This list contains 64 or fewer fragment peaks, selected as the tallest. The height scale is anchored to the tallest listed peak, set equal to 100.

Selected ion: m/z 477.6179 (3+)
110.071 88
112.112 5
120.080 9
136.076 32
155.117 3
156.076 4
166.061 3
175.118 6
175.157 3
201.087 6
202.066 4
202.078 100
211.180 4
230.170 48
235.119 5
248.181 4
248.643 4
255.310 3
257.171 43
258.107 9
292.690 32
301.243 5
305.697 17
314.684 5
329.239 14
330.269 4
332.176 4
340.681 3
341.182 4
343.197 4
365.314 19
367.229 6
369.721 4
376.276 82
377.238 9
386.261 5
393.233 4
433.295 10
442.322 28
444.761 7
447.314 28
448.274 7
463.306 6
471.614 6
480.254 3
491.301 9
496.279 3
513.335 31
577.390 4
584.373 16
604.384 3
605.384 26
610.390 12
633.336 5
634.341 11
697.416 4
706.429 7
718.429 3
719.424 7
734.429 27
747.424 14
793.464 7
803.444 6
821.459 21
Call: [TMT6plex]-VLYESPHK[TMT6plex]
Estimated confidence: very high
PTMs: a TMT 6/10/11-plex tag on the N-terminus and a TMT 6/10/11-plex tag on K8 | Molecular formula: C61[13C]8H109N13[15N]2O17 | Termini: one end was not made by the enzyme | Order not shown by the fragments: none
Interpreted peaks:
110.071 88 imm(H)
112.112 5 n/a
120.080 9 n/a
136.076 32 imm(Y)
155.117 3 n/a
156.076 4 n/a
166.061 3 n/a
175.118 6 n/a
175.157 3 n/a
201.087 6 n/a
202.066 4 n/a
202.078 100 n/a
211.180 4 n/a
230.170 48 cleaved tag
235.119 5 internal PH
248.181 4 n/a
248.643 4 n/a
255.310 3 n/a
257.171 43 y2++
258.107 9 n/a
292.690 32 n/a
301.243 5 a1+
305.697 17 y3++
314.684 5 n/a
329.239 14 b1+
330.269 4 n/a
332.176 4 n/a
340.681 3 n/a
341.182 4 n/a
343.197 4 n/a
365.314 19 n/a
367.229 6 n/a
369.721 4 n/a
376.276 82 y1+
377.238 9 n/a
386.261 5 n/a
393.233 4 n/a
433.295 10 n/a
442.322 28 b2+
444.761 7 n/a
447.314 28 n/a
448.274 7 n/a
463.306 6 n/a
471.614 6 precursor-H2O+++
480.254 3 n/a
491.301 9 n/a
496.279 3 n/a
513.335 31 y2+
577.390 4 a3+
584.373 16 n/a
604.384 3 n/a
605.384 26 b3+
610.390 12 y3+
633.336 5 n/a
634.341 11 n/a
697.416 4 y4+
706.429 7 a4+
718.429 3 n/a
719.424 7 n/a
734.429 27 b4+
747.424 14 n/a
793.464 7 a5+
803.444 6 b5-H2O+
821.459 21 b5+

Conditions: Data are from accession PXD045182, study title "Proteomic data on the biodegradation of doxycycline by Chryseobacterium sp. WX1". Taxon: Chryseobacterium sp. P567. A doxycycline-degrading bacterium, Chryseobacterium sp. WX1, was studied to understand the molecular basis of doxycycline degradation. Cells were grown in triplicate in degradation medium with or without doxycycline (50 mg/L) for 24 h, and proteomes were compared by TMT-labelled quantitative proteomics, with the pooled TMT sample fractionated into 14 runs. Sample conditions: strain: WX1; material: cells; time: 24 h; medium: doxycycline degradation medium. For digestion, trypsin was used. Spectra were acquired by HCD fragmentation; the instrument was Orbitrap Exploris 480.